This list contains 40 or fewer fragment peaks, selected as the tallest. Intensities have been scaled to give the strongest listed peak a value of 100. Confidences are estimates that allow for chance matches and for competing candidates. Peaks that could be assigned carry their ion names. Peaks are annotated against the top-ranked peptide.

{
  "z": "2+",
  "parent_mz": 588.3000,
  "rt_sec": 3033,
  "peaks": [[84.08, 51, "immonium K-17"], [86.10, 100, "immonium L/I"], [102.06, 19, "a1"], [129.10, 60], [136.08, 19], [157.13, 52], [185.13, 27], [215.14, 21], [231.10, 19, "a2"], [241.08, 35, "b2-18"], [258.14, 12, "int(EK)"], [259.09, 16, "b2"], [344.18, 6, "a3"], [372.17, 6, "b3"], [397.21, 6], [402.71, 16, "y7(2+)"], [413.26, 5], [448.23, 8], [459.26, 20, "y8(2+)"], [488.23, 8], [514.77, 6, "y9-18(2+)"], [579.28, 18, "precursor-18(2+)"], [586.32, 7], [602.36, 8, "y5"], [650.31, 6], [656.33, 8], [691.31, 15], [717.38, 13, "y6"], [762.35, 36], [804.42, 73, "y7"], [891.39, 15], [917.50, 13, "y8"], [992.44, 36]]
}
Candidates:
#1 (+42.01)-SEISDAEKVR (prob. 0.90)
Formula: C48H82N14O20 | Monoisotopic mass: 1174.5830 Da | Bond coverage: 4 of 9 | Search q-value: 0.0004 | Source protein: F-actin-capping protein subunit alpha (cap-1, P34685) | Organism: Caenorhabditis elegans | Precursor neutral mass: 1174.585 Da | Order not fixed by the main ion series: S1-E2, A6-R10
Probably mixed in: AITEAQDSWR, charge 2, m/z 588.78; its peaks: 185.13 b2, 448.23 y3, 691.31 y5, 762.35 y6, 992.44 y8

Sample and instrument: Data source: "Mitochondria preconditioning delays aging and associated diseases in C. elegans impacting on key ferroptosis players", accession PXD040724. Source organism: Caenorhabditis elegans. Sample conditions: material: whole worms; extract: tryptic digest of worm lysate. Digestion of the proteins employed trypsin. Spectra from Q Exactive.